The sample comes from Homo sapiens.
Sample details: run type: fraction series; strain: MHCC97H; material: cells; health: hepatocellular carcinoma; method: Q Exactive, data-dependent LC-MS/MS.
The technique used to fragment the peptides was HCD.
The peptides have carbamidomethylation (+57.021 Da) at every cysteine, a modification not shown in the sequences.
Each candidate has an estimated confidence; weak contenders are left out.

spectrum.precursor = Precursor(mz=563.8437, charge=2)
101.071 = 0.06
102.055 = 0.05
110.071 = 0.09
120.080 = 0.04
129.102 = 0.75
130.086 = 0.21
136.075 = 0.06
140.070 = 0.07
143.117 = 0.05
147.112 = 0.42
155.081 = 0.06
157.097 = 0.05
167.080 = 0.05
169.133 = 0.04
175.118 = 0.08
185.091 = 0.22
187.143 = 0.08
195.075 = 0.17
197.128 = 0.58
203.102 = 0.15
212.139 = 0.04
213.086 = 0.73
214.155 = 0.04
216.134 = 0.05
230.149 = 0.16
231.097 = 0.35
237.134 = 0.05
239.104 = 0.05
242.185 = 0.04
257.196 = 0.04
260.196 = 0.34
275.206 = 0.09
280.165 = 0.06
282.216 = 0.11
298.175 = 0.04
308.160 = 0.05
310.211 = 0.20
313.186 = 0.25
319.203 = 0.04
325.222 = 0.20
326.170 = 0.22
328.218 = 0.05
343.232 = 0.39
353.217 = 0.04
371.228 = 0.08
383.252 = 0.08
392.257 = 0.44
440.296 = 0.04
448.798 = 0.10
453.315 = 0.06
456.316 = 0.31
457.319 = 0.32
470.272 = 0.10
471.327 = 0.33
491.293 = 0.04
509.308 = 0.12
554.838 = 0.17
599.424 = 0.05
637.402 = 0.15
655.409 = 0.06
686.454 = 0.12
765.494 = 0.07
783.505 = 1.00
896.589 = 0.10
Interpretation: ETLPSKPVKK - 99%
Chemical formula: C51H91N13O15; Calculated monoisotopic mass: 1125.6758 Da; Precursor mass error: -2.6 ppm; Cleavages seen: 7 of 9; Protein's organism: Homo sapiens; Measured neutral mass: 1125.673 Da; Order not shown by the fragments: E1-T2, P7-V8
Annotated peaks:
102.055: a1
129.102: y1-H2O
130.086: y1-NH3
147.112: y1
157.097: internal PS-CO
167.080: internal PS-H2O
169.133: internal PV-CO
185.091: internal PS
197.128: internal PV
203.102: a2
213.086: b2-H2O
216.134: internal SK
231.097: b2
257.196: y2-H2O
275.206: y2
280.165: internal LPS-H2O
298.175: internal LPS
313.186: internal PSK
325.222: internal KPV
326.170: b3-H2O
383.252: y7-H2O++
392.257: y7++
448.798: y8++
453.315: y4-H2O
471.327: y4
509.308: internal PSKPV
554.838: precursor-H2O++
599.424: y5
637.402: internal PSKPVK
686.454: y6
765.494: y7-H2O
783.505: y7
896.589: y8